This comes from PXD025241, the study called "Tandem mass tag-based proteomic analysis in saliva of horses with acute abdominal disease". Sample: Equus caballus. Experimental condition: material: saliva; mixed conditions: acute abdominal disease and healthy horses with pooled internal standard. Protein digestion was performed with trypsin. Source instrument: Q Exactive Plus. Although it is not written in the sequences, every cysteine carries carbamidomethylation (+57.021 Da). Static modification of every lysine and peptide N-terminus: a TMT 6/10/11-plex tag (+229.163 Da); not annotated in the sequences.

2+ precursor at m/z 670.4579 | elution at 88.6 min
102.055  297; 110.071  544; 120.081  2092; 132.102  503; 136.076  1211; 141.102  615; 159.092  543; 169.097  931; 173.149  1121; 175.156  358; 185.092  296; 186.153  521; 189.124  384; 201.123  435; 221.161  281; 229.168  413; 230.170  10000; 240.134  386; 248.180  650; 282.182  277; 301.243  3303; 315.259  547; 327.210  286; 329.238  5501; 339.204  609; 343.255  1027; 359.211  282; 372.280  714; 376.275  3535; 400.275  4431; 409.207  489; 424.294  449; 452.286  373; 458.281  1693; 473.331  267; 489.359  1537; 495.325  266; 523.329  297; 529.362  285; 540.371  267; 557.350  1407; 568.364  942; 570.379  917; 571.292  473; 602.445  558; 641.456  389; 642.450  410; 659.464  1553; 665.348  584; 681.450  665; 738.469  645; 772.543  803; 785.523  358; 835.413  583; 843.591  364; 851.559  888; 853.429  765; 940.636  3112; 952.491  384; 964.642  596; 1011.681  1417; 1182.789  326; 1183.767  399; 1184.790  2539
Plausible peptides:
1. VAPALGLIK - 0.99
Formula: C58[13C]8H116N12[15N]2O14
Theoretical neutral mass: 1338.9005 Da
Precursor error: +0.6 ppm
Taxon: Equus caballus
Measured neutral mass: 1338.901 Da
Peptide ends: one end was not made by the enzyme
Order not fixed by the main ion series: none
Assigned peaks: 141.102: int(AP-CO) | 169.097: int(AP) | 230.170: cleaved tag | 240.134: int(APA) | 282.182: int(PAL) | 301.243: a(1) | 329.238: b(1) | 339.204: int(PALG) | 372.280: a(2) | 376.275: y(1) | 400.275: b(2) | 452.286: int(PALGL) | 489.359: y(2) | 540.371: a(4) | 568.364: b(4) | 602.445: y(3) | 641.456: y(4)-H2O | 659.464: y(4) | 681.450: b(5) | 738.469: b(6) | 772.543: y(5) | 843.591: y(6) | 851.559: b(7) | 940.636: y(7) | 964.642: b(8) | 1011.681: y(8)